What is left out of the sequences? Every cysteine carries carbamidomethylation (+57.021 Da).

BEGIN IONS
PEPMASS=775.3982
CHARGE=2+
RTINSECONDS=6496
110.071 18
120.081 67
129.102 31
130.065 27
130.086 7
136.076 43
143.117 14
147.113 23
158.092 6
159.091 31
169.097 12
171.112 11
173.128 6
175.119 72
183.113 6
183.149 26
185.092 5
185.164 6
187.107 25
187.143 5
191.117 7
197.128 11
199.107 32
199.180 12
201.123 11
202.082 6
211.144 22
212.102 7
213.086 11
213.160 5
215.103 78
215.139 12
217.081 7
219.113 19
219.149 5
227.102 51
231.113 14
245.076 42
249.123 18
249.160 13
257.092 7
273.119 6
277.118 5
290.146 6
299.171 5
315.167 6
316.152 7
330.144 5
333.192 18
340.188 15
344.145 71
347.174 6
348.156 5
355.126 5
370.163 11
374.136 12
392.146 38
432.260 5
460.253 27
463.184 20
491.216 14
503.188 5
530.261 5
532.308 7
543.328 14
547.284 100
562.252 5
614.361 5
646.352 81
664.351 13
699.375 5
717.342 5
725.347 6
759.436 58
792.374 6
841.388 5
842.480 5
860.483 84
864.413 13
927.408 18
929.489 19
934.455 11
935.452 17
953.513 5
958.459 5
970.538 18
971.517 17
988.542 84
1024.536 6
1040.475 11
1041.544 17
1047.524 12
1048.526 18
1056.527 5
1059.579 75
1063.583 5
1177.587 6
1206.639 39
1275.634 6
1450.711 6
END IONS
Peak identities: 120.081 (F immonium), 143.117 (int. GL-CO), 158.092 (y1-NH3), 171.112 (int. GL), 175.119 (y1), 185.164 (int. LV-CO), 187.107 (a2), 187.143 (int. TL-CO), 191.117 (int. FA-CO), 197.128 (int. TL-H2O), 213.160 (int. LV), 215.103 (b2), 215.139 (int. TL), 217.081 (int. DE-CO), 219.113 (int. FA), 245.076 (int. DE), 249.123 (int. EF-CO), 273.119 (y2-NH3), 277.118 (int. EF), 290.146 (y2), 316.152 (a3), 330.144 (int. EFA-H2O), 344.145 (b3), 347.174 (int. FAQ), 348.156 (int. EFA), 374.136 (int. DEF-H2O), 392.146 (int. DEF), 460.253 (y4), 463.184 (int. DEFA), 491.216 (b4), 530.261 (y5-NH3), 547.284 (y5), 562.252 (b5), 646.352 (y6), 717.342 (y13-NH3++), 759.436 (y7), 842.480 (y8-H2O), 860.483 (y8), 970.538 (y9-H2O), 971.517 (y9-NH3), 988.542 (y9), 1059.579 (y10), 1206.639 (y11), 1450.711 (y13)
ID: VDEFAQTLVSGLDR
P(correct): 0.99
Chemical formula: C67H108N18O24 | Intensity explained: 62% | Cleavages seen: 12 of 13 | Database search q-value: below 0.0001 | Precursor neutral mass: 1548.782 Da

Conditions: Taxonomy: Glycine max. Peptides were produced with trypsin as the protease. Spectrometer: Q Exactive HF.